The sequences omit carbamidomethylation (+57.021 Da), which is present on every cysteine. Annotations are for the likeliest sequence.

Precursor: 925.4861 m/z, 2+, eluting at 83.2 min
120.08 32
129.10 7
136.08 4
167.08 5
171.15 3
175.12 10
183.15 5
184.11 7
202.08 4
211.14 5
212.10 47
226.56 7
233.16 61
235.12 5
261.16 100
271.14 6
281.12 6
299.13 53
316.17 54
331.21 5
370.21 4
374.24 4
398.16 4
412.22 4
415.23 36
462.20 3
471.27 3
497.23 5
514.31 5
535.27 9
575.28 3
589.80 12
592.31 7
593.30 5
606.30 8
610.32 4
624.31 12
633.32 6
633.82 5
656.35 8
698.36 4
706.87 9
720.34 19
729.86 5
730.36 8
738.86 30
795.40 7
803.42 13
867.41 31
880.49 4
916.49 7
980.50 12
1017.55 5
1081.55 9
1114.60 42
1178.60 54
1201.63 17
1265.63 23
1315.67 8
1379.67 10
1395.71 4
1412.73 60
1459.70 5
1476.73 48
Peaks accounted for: y1 = 175.12, y3 = 331.21, y5 = 535.27, y6 = 606.30, y7 = 720.34, y8 = 867.41, y9 = 980.50, y10 = 1081.55, y11 = 1178.60, y11²⁺ = 589.80, y12 = 1265.63, y12²⁺ = 633.32, y13 = 1379.67, y14 = 1476.73, y14²⁺ = 738.86, y15²⁺ = 795.40, b2 = 261.16, b3 = 374.24, y5-CH4SO = 471.27, y7-CH4SO = 656.35, y8-CH4SO = 803.42, y10-CH4SO = 1017.55, y11-CH4SO = 1114.60, y12-CH4SO = 1201.63, y12-H2O²⁺ = 624.31, y13-CH4SO = 1315.67, y14-CH4SO = 1412.73, y14-NH3 = 1459.70, y14-CH4SO²⁺ = 706.87, y14-H2O²⁺ = 729.86, y14-NH3²⁺ = 730.36, a2 = 233.16, int(IP-CO) = 183.15, int(PN-CO) = 184.11, int(NS) = 202.08, int(IP) = 211.14, int(PN) = 212.10, int(PNS-H2O) = 281.12, int(PNS) = 299.13, int(IPNS) = 412.22, int(PNSPT) = 497.23, int(PNSPTL) = 610.32, immonium F = 120.08
Peptide: IFIPNSPTLFNAGM[+15.9949]GVR
Est. probability: 0.99
Next best: none found
Elemental formula: C84H132N22O23S
Protein match: Vitamin B12-dependent ribonucleotide reductase (Ferpe_0850, H9UBS3)
Organism: Fervidobacterium pennivorans
Residues the ladder does not order: I1-F2, G13-M14, G15-V16

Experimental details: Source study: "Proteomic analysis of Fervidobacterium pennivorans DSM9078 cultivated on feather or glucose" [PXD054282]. Organism(s): Fervidobacterium pennivorans DSM 9078. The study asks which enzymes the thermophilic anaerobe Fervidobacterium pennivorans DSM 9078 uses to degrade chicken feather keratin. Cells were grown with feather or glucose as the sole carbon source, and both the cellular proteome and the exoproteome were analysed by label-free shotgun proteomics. Sample details: strain: DSM 9078; genome: CP003260. The sample was digested using trypsin. The instrument in this experiment was Orbitrap Exploris 480.